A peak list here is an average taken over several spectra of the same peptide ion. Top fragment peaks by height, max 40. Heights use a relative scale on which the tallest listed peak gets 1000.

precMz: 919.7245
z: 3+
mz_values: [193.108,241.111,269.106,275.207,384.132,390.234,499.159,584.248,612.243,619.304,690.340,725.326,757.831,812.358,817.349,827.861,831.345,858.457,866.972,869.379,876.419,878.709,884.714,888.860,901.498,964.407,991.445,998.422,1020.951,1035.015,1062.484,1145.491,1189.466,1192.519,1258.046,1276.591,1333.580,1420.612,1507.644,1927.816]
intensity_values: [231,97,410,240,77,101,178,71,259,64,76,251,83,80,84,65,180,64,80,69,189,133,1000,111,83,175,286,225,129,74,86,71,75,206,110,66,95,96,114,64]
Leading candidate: HMDDIISGEFSSGM[Carbamidomethyl]MADWANDDKK
Match confidence: low
Other contenders: HMDDIISGEFSSGMM[Carbamidomethyl]ADWANDDKK - low
Too few site-determining ions to place the modification firmly.
Protein: Ketol-acid reductoisomerase (NADP(+)) (ilvC, P05793) | Species: Escherichia coli
Marked peaks, assuming the first:
a_2 241.111
b_2 269.106
y_2 275.207
b_3 384.132
y_3 390.234
b_4 499.159
a_5 584.248
b_5 612.243
y_5 619.304
y_6 690.340
b_6 725.326
b_7 812.358
b_8 869.379
y_7 876.419
y_17-H2O^2+ 964.407
y_8 991.445
b_9 998.422
y_9 1062.484
b_10 1145.491

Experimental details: Sample source (organism): Escherichia coli. Fragmentation mode: HCD.